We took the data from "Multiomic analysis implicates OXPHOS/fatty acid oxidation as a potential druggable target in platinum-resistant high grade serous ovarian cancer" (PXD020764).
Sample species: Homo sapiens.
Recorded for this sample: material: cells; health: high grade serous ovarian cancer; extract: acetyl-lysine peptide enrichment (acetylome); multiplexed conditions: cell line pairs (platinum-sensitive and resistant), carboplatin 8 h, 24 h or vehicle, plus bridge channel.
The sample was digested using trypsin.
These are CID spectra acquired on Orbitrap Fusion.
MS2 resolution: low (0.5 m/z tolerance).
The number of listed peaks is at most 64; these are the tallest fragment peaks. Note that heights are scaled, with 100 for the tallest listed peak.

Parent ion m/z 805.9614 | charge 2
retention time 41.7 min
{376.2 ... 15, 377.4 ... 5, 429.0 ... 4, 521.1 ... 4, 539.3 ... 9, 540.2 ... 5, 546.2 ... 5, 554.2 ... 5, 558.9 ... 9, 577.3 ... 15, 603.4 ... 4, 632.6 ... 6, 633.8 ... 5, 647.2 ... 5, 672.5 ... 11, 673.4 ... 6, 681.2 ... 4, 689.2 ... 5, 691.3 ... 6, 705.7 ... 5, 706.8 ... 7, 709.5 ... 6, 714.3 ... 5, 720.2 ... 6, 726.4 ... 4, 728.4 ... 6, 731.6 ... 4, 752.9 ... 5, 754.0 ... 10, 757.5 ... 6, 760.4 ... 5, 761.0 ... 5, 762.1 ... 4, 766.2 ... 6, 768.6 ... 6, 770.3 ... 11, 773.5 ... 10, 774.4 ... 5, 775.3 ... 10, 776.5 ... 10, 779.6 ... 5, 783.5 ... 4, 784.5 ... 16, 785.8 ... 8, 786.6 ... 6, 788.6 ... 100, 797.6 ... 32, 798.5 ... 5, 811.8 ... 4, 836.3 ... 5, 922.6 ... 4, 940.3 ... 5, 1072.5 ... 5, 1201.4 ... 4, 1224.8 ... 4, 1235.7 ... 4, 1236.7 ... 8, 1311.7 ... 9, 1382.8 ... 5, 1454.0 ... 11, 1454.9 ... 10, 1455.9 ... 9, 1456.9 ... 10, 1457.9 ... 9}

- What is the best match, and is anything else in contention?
  [TMT6plex]-ASGNLETK[Acetyl]YK[TMT6plex], probability 0.99

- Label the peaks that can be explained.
  376.2 -> y1, 377.4 -> y1 13C, 539.3 -> y2, 672.5 -> b5, 673.4 -> b5 13C, 691.3 -> y3-H2O, 709.5 -> y3, 783.5 -> b6-H2O, 784.5 -> b6-NH3, 1072.5 -> b8, 1235.7 -> b9

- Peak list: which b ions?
  b5, b8 and b9.